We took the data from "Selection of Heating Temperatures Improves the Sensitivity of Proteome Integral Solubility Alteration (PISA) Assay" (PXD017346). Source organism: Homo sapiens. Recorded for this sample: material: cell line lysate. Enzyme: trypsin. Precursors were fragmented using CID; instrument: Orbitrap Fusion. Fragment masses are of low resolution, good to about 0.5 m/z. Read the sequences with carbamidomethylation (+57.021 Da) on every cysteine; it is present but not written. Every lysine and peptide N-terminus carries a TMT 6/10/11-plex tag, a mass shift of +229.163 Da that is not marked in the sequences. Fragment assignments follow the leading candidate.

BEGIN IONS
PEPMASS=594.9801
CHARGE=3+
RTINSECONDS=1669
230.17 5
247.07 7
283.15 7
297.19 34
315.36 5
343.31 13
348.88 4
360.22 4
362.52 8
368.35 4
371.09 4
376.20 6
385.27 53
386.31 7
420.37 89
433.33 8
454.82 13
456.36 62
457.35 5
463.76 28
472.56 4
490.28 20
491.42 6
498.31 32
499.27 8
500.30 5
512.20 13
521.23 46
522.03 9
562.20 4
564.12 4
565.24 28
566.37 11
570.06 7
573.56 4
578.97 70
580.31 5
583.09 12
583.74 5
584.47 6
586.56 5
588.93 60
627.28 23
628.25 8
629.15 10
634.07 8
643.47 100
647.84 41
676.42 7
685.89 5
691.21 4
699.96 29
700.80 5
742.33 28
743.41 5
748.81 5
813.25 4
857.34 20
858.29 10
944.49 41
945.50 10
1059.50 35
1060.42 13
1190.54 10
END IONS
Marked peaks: y3 at 385.27 | y4 at 498.31 | y5 at 627.28 | y6 at 742.33 | y7 at 857.34 | y8 at 944.49 | y9 at 1059.50 | y10 at 1190.54 | b1 at 343.31 | b2 at 456.36 | b3^2+ at 297.19 | b5^2+ at 420.37 | b7^2+ at 521.23 | b8^2+ at 578.97 | b9^2+ at 643.47 | b10^2+ at 699.96 | b6-18^2+ at 454.82 | b7-18^2+ at 512.20 | a1 at 315.36 | b6^2+ or y8-18^2+ at 463.76 | precursor-18^3+ at 588.93 | y3 M+1 at 386.31 | b2 M+1 at 457.35 | y4 M+1 at 499.27 | y5 M+1 at 628.25 | y6 M+1 at 743.41 | y7 M+1 at 858.29 | y8 M+1 at 945.50 | y9 M+1 at 1060.42
Best candidate: LLHMDSDDEIPIR (0.99)
Modified residues: only the fixed ones
Formula: C74[13C]4H128N19[15N]O25S
Theoretical neutral mass: 1781.9185 Da
Precursor mass error: -0.0 ppm
Intensity explained: 76%
Bonds covered: 10 of 12
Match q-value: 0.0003
Protein's organism: Homo sapiens
Neutral mass: 1781.918 Da